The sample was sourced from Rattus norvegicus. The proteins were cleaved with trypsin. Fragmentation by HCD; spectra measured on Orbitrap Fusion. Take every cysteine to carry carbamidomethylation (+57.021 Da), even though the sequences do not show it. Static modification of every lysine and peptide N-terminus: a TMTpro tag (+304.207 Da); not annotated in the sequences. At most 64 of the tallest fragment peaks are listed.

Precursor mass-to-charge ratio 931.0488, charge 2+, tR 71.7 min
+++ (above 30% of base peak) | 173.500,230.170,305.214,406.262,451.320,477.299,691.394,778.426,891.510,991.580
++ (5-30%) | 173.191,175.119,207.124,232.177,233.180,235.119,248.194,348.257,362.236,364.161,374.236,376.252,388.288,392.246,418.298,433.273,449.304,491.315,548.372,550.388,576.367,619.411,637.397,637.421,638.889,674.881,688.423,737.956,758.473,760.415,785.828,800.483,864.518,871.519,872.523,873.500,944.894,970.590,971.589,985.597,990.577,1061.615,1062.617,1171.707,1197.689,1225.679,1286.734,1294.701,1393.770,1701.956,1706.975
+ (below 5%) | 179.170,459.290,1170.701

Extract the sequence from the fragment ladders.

Precursor neutral mass is 1860.083 Da (m/z 931.0488, charge state 2+).

y ions read from the C-terminal end; the starting point is water plus a proton (19.018):
y1 451.320: +432.302 = K(+304.21)
y2 550.388: +99.068 = V
y3 637.421: +87.033 = S
y4 800.483: +163.062 = Y
y5 871.519: +71.036 = A
y6 970.590: +99.071 = V
y8 1170.701: +200.111 = perhaps L/I + S, or T + V (order unknown)
MH+ - last y ion: 690.39 = a gap (residues unknown)

The b-ion series, read from the N-terminus, with a start of 1.007 (one proton):
b1 406.262: +405.255 = T with the terminal +304.21
b2 477.299: +71.037 = A
b3 576.367: +99.068 = V
b4 691.394: +115.027 = D
b5 778.426: +87.032 = S
b6 891.510: +113.084 = L/I
b7 990.577: +99.067 = V
b8 1061.615: +71.038 = A

Calculated mass 1860.085 Da; matched peptide TAVDSLVAYSVK. The masses do not tell L from I, so that choice is not read from the ladders.

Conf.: 0.99
Labelled peaks: 305.214 intact tag, 406.262 b1, 449.304 a2, 451.320 y1, 459.290 b2-18, 477.299 b2, 548.372 a3, 550.388 y2, 576.367 b3, 619.411 y3-18, 637.421 y3, 691.394 b4, 760.415 b5-18, 778.426 b5, 800.483 y4, 871.519 y5, 873.500 b6-18, 891.510 b6, 970.590 y6, 971.589 y6 isotope, 990.577 b7, 1061.615 b8, 1170.701 y8